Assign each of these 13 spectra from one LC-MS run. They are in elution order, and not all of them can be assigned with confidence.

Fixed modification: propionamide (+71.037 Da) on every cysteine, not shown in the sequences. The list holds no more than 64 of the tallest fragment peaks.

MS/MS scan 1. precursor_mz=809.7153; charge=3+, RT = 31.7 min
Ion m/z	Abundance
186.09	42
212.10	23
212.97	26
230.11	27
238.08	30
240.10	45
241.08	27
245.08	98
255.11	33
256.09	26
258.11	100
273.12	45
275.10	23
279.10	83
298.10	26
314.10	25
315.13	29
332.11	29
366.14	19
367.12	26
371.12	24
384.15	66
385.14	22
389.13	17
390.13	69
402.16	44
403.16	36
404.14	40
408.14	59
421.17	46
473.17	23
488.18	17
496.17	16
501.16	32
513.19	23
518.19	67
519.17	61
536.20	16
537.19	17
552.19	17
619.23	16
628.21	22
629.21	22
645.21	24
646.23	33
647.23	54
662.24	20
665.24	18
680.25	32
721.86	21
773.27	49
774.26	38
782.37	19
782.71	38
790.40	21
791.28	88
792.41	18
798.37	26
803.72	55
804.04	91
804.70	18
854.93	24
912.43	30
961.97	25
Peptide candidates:
#1 QTM[Oxidation]QVDEHPRPQTTMEQLNK 90%
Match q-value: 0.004
Annotation:
721.86  y12++
790.40  y13++
854.93  y14++
912.43  y15++
961.97  y16++
230.11  b2+
212.10  b2-H2O+
488.18  b4-NH3+
803.72  prec-H2O+++
804.04  prec-NH3+++

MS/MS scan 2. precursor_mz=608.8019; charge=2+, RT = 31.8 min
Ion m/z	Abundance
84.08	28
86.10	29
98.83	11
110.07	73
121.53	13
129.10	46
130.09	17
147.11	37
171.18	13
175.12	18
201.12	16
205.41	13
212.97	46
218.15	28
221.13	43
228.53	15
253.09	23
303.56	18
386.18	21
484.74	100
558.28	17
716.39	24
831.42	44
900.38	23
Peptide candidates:
#1 TFHDLDGNVAK 99%
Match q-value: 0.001
Annotation:
147.11  y1+
218.15  y2+
716.39  y7+
831.42  y8+
484.74  y9++
558.28  y10++
386.18  b3+
900.38  b8+
129.10  y1-H2O+
130.09  y1-NH3+
201.12  y2-NH3+
221.13  a2+
253.09  HD internal
84.08  imm. K-NH3
86.10  imm. L/I
110.07  imm. H

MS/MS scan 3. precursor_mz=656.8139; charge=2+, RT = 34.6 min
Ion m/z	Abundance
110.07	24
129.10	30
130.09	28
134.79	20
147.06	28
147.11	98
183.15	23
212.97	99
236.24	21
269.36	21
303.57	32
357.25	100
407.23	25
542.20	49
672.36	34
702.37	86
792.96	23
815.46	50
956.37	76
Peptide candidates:
#1 [Acetyl]-TSCHVAEDPIK 90%
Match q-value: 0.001
Annotation:
147.11  y1+
357.25  y3+
672.36  y6+
542.20  b4+
956.37  b8+
129.10  y1-H2O+
130.09  y1-NH3+
110.07  imm. H

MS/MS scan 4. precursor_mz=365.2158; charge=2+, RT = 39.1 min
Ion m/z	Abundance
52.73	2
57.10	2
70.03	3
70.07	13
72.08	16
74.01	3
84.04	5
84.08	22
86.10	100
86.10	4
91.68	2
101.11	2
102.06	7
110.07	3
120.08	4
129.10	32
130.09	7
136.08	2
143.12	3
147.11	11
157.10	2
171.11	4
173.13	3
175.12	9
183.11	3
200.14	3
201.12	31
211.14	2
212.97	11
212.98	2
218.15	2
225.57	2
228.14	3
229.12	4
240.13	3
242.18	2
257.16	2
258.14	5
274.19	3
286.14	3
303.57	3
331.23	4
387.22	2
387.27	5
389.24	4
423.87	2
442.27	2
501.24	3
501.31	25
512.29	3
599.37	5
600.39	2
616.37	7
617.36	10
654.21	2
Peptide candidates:
#1 KAGASPAK 60%
#2 GLNNLAK 5%
Annotation under the best match:
147.11  y1+
218.15  y2+
200.14  b2+
257.16  b3+
512.29  b6+
129.10  y1-H2O+
130.09  y1-NH3+
201.12  y2-NH3+
228.14  y5-H2O++
183.11  b2-NH3+
240.13  b3-NH3+
101.11  a1+
70.07  imm. P
84.08  imm. K-NH3

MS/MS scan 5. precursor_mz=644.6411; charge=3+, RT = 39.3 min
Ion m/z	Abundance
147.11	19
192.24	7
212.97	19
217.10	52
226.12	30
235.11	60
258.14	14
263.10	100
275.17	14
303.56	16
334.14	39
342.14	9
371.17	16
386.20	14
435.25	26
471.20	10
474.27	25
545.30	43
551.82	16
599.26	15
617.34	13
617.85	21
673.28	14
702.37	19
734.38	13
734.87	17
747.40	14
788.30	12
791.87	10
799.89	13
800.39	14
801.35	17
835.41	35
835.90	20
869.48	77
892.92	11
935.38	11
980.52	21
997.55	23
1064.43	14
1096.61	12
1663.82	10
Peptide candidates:
#1 FDAMSM[Oxidation]HVQPQVAAQQK 95%
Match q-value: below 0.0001
Annotation:
147.11  y1+
275.17  y2+
474.27  y4+
545.30  y5+
869.48  y8+
435.25  y8++
997.55  y9+
1096.61  y10+
617.34  y11++
734.38  y13++
799.89  y14++
835.41  y15++
892.92  y16++
263.10  b2+
334.14  b3+
935.38  b8+
258.14  y2-NH3+
386.20  y3-NH3+
980.52  y9-NH3+
702.37  y13-CH4SO++
235.11  a2+
226.12  QP internal
471.20  SM[Oxidation]HV internal
800.39  y14++ iso1

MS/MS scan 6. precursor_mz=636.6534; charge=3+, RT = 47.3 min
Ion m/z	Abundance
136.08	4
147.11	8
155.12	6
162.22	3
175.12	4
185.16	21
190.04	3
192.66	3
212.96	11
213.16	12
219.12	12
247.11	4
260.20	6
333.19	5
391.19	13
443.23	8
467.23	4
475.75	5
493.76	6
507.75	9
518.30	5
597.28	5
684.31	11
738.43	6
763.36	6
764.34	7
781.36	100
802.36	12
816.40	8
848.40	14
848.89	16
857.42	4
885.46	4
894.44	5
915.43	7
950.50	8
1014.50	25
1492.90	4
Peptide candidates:
#1 VLSRPNAM[Oxidation]ELPSMYQR 99%
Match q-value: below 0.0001
Annotation:
175.12  y1+
597.28  y4+
684.31  y5+
781.36  y6+
391.19  y6++
894.44  y7+
848.40  y14++
213.16  b2+
738.43  b7+
885.46  b8+
443.23  b8++
1014.50  b9+
507.75  b9++
763.36  y6-H2O+
764.34  y6-NH3+
816.40  y14-CH4SO++
950.50  b9-CH4SO+
185.16  a2+
136.08  imm. Y

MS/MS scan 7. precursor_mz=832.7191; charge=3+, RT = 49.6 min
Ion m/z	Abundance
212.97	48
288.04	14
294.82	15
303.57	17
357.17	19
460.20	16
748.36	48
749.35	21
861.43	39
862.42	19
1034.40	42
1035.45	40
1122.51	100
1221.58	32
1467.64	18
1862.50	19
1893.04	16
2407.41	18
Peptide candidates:
#1 LAEAM[Oxidation]DSGQDLQVSCLNTEQTR 60%
Annotation:
748.36  y6+
861.43  y7+
1122.51  y9+
1221.58  y10+
1034.40  b10+
357.17  QDL internal

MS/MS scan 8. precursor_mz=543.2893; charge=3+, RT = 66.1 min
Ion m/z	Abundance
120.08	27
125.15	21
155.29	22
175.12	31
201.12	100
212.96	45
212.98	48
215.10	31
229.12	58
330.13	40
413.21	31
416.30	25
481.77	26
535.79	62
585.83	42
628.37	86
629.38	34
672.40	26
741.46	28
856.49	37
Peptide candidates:
#1 ETDIVDVDIPDKLR 90%
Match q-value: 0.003
Annotation:
175.12  y1+
416.30  y3+
628.37  y5+
741.46  y6+
856.49  y7+
535.79  y9++
330.13  DVD internal

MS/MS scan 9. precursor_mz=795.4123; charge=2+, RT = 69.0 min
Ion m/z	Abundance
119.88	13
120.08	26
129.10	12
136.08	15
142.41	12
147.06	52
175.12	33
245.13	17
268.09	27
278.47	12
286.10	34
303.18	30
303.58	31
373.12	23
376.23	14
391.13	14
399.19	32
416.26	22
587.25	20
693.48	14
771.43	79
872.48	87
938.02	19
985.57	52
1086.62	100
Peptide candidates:
#1 DTCLTITPTVLGER 90%
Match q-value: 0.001
Annotation:
175.12  y1+
771.43  y7+
872.48  y8+
985.57  y9+
1086.62  y10+
391.13  b3+
373.12  b3-H2O+
587.25  b5-H2O+

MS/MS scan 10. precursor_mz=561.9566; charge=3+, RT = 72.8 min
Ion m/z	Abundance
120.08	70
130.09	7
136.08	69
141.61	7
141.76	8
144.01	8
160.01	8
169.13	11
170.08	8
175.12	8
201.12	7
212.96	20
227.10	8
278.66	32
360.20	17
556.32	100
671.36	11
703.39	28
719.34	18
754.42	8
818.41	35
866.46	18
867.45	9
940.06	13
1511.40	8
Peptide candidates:
#1 M[Oxidation]PPYTIVYFPVQGR 90%
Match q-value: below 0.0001
Annotation:
175.12  y1+
360.20  y3+
556.32  y5+
278.66  y5++
703.39  y6+
866.46  y7+
719.34  b6+
818.41  b7+
120.08  imm. F
136.08  imm. Y

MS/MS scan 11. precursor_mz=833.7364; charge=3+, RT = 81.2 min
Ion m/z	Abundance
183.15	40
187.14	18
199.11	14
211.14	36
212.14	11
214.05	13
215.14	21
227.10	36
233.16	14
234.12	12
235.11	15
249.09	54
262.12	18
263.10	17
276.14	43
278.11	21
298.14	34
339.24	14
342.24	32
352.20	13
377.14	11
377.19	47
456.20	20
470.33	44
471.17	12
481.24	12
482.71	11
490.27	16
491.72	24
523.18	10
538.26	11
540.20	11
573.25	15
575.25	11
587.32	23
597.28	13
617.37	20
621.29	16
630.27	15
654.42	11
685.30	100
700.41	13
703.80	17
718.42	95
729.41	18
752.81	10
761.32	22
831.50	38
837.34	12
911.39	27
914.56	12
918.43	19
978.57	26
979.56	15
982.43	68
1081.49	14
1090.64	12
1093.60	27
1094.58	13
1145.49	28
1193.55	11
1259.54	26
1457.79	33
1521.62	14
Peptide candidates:
#1 TLHEGM[Oxidation]PEAYNFDFITM[Oxidation]KPIL 99%
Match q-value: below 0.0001
Annotation:
342.24  y3+
470.33  y4+
617.37  y5+
718.42  y6+
831.50  y7+
978.57  y8+
1093.60  y9+
215.14  b2+
352.20  b3+
481.24  b4+
538.26  b5+
685.30  b6+
911.39  b8+
456.20  b8++
982.43  b9+
491.72  b9++
1145.49  b10+
573.25  b10++
1259.54  b11+
630.27  b11++
703.80  b12++
1521.62  b13+
761.32  b13++
654.42  y6-CH4SO+
700.41  y6-H2O+
918.43  b9-CH4SO+
482.71  b9-H2O++
1081.49  b10-CH4SO+
752.81  b13-NH3++
187.14  a2+
183.15  PI-CO internal
199.11  PE-CO internal
211.14  PI internal
227.10  PE internal
234.12  NF-CO internal
235.11  AY internal
249.09  TM[Oxidation] internal
262.12  NF internal
263.10  FD internal
276.14  M[Oxidation]K internal
278.11  YN internal
298.14  PEA internal
339.24  KPI internal
377.19  TM[Oxidation]K internal
471.17  HEGM[Oxidation] internal
490.27  ITM[Oxidation]K internal
575.25  PEAYN internal

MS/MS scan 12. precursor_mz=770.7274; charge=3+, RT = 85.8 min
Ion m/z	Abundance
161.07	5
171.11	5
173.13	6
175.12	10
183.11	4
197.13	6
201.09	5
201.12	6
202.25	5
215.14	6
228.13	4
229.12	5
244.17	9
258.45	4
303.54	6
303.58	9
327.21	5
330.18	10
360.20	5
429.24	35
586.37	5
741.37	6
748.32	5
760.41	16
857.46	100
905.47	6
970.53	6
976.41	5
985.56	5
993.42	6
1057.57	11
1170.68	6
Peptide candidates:
#1 GMYGIENEVFLSLPCILNAR 90%
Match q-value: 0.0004
Annotation:
175.12  y1+
360.20  y3+
586.37  y5+
760.41  y6+
857.46  y7+
429.24  y7++
1057.57  y9+
1170.68  y10+
993.42  b9+
976.41  b9-NH3+
161.07  a2+
171.11  GI internal
173.13  LS-CO internal
183.11  LS-H2O internal
201.12  LS internal
228.13  LN internal
229.12  EV internal

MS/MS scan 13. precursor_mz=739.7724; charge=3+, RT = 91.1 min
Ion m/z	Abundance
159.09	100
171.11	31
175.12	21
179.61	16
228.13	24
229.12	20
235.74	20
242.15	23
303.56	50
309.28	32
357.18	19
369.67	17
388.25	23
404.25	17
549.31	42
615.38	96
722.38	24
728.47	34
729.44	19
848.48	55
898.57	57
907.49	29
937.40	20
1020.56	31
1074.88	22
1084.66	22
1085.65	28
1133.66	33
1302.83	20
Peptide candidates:
#1 QLSPLEAPALLWGLLGAVGAIK 90%
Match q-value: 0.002
Annotation:
388.25  y4+
615.38  y7+
728.47  y8+
898.57  y10+
1084.66  y11+
242.15  b2+
907.49  b9+
1020.56  b10+
1133.66  b11+
722.38  b7-NH3+
171.11  GL internal
228.13  GAV internal
159.09  imm. W

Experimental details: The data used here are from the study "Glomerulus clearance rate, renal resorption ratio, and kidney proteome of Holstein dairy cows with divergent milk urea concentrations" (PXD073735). The sample analysed here came from Bos taurus. The sample: strain: German Holstein; material: kidney cortex and medulla; medium: total mixed ration, 15% crude protein. Enzyme: trypsin. The peptides were measured on Q Exactive HF.